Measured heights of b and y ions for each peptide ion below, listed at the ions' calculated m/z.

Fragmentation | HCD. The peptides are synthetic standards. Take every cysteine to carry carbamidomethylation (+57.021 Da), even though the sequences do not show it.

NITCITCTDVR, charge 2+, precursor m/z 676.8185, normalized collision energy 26
175.119 40 y1
228.134 380 b2
274.187 198 y2
329.182 120 b3
389.214 28 y3
432.716 10 y7++
489.213 48 b4
490.262 45 y4
512.731 48 y8++
563.255 251 y9++
602.297 36 b5
619.797 15 y10++
650.293 159 y5
703.344 17 b6
751.340 584 y6
864.424 364 y7
1024.455 435 y8
1079.450 11 b9
1125.503 999 y9

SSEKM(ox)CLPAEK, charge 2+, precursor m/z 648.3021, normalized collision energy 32
147.113 280 y1
175.071 81 b2
276.155 213 y2
304.114 42 b3
347.193 134 y3
370.141 16 b6++
426.683 19 b7++
432.209 71 b4
432.701 10 y7++
444.245 999 y4
475.210 28 b8++
496.749 228 y8++
510.728 15 b9++
557.329 104 y5
561.270 130 y9++
575.249 14 b10++
579.244 56 b5
604.786 105 y10++
717.360 243 y6
739.275 82 b6
852.359 223 b7
864.395 268 y7
949.412 13 b8
992.490 91 y8
1020.449 68 b9
1121.533 53 y9
1149.491 58 b10

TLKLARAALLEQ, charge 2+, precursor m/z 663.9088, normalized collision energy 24
147.076 767 y1
215.139 108 b2
276.119 331 y2
343.234 41 b3
389.203 186 y3
456.318 113 b4
469.811 74 b9++
502.287 115 y4
526.353 246 b10++
527.355 33 b5
556.843 612 y10++
590.874 999 b11++
613.385 37 y11++
683.456 49 b6
754.493 25 b7
800.462 58 y7
825.531 181 b8
871.500 142 y8
938.615 300 b9
984.584 228 y9
1051.699 412 b10
1112.679 97 y10
1180.741 320 b11

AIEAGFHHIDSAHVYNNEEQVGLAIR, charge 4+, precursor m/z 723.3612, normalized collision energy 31
175.119 108 y1
185.128 269 b2
288.203 47 y2
314.171 60 b3
314.711 23 y6++
359.240 178 y3
378.740 11 y7++
385.208 21 b4
432.212 12 b8++
442.230 9 b5
472.324 106 y4
495.913 8 b14+++
529.346 999 y5
550.267 30 b15+++
588.281 43 b16+++
589.298 15 b6
626.296 62 b17+++
628.414 466 y6
669.310 88 b18+++
693.831 99 b13++
712.324 62 b19+++
726.357 43 b7
743.365 93 b14++
756.473 295 y7
768.049 11 y20+++
821.421 15 y14++
824.897 42 b15++
836.079 15 y22+++
859.758 29 y23+++
863.416 31 b8
881.918 78 b16++
885.515 132 y8
900.455 18 y16++
902.772 30 y24+++
938.940 112 b17++
1003.461 163 b18++
1014.558 27 y9
1067.983 156 b19++
1083.040 16 y19++
1091.527 24 b10
1128.601 20 y10
1132.012 98 b20++
1242.644 25 y11
1249.596 22 b12
1405.707 40 y12
1485.723 24 b14

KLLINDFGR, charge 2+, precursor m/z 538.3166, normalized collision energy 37
175.119 163 y1
232.140 39 y2
242.186 86 b2
355.270 78 b3
361.185 5 y6++
379.209 601 y3
468.354 24 b4
494.236 82 y4
608.279 374 y5
697.424 14 b6
721.363 545 y6
834.447 999 y7
947.531 544 y8

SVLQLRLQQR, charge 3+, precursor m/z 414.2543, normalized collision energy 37
175.119 188 y1
187.108 131 b2
303.178 47 y2
349.221 4 b6++
350.714 27 y5++
407.256 150 y6++
431.236 73 y3
471.286 272 y7++
527.828 999 y8++
544.320 159 y4
577.362 45 y9++

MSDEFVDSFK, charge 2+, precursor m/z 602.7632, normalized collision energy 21
147.113 94 y1
219.080 566 b2
334.107 169 b3
381.213 87 y3
463.149 188 b4
496.240 257 y4
595.309 317 y5
610.218 123 b5
742.377 345 y6
871.420 272 y7
986.447 999 y8
1073.479 828 y9

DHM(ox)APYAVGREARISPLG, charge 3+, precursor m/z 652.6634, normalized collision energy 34
189.123 25 y2
253.093 999 b2
286.176 102 y3
373.208 20 y4
400.129 148 b3
471.166 50 b4
528.301 22 y10++
613.354 51 y12++
694.886 38 y13++
713.430 62 y7
743.412 794 y14++
778.931 910 y15++
842.473 29 y8
852.448 272 y16++

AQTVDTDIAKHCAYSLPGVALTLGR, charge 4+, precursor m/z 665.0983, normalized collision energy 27
175.119 54 y1
200.103 317 b2
223.640 25 y4++
232.140 167 y2
280.182 75 y5++
301.151 109 b3
315.700 25 y6++
345.224 315 y3
365.235 19 y7++
400.219 23 b4
442.272 768 y9++
446.272 999 y4
498.814 19 y10++
515.246 28 b5
559.356 710 y5
592.286 8 b16+++
616.294 7 b6
624.637 9 b17+++
630.393 874 y6
643.644 52 b18+++
670.817 8 b12++
676.667 28 b19+++
700.346 24 b20+++
706.335 17 b13++
729.462 82 y7
731.321 36 b7
771.723 48 b22+++
786.414 16 y22+++
786.483 201 y8
787.867 46 b14++
820.097 70 y23+++
831.383 97 b15++
844.405 36 b8
883.536 359 y9
887.925 359 b16++
915.442 91 b9
936.451 19 b17++
964.962 521 b18++
1014.496 172 b19++
1050.015 210 b20++
1083.652 11 y11
1106.557 9 b21++
1129.583 9 y21++

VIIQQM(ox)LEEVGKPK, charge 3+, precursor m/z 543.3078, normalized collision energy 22
213.160 240 b2
244.166 20 y2
326.244 31 b3
429.282 27 y4
587.810 50 y10++
651.840 117 y11++
657.393 28 y6
708.382 999 y12++
764.924 105 y13++

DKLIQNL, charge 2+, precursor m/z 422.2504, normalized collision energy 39
132.102 380 y1
244.129 689 b2
246.145 120 y2
357.213 999 b3
470.297 468 b4
598.356 64 b5
712.399 27 b6

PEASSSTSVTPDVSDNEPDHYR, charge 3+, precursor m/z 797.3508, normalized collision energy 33
175.119 163 y1
227.103 616 b2
238.124 57 y3++
298.140 451 b3
338.182 195 y2
344.164 183 y5++
385.172 197 b4
465.707 36 y7++
472.204 103 b5
475.241 691 y3
523.220 88 y8++
559.236 62 b6
566.736 107 y9++
590.268 75 y4
616.271 96 y10++
660.284 74 b7
687.321 999 y5
722.310 506 y12++
747.316 137 b8
772.834 170 y13++
816.363 172 y6
846.384 81 b9
865.884 30 y15++
930.406 448 y7
947.432 109 b10
1045.433 255 y8
1082.475 31 y20++
1132.465 649 y9
1159.511 78 b12
1231.534 230 y10
1346.561 172 y11
1443.614 811 y12
1544.661 166 y13
1643.730 27 y14